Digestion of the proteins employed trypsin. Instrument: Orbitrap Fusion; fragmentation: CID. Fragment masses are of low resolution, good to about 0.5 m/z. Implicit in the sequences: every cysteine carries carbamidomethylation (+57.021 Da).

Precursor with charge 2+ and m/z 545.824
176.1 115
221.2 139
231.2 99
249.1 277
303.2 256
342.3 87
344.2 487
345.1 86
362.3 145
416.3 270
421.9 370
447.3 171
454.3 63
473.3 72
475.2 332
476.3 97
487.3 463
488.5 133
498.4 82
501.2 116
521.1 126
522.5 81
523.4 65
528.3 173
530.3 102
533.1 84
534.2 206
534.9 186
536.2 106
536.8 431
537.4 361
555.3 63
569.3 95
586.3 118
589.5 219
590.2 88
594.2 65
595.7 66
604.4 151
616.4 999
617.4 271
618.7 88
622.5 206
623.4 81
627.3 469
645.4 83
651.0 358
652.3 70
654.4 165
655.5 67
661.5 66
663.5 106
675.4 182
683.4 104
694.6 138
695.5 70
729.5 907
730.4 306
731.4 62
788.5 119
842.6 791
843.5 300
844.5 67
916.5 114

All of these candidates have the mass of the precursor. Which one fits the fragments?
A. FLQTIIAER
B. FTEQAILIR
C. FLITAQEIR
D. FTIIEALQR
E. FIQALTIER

D

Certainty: confident, 99%
Fragment ions:
221.2: a2
231.2: b2-H2O
249.1: b2
303.2: y2
344.2: b3-H2O
362.3: b3
416.3: y3
421.9: y7 2+
447.3: a4
475.2: b4
476.3: b4 M+1
487.3: y4
488.5: y4 M+1
536.8: precursor-H2O 2+
586.3: b5-H2O
604.4: b5
616.4: y5
617.4: y5 M+1
675.4: b6
729.5: y6
730.4: y6 M+1
788.5: b7
842.6: y7
843.5: y7 M+1
916.5: b8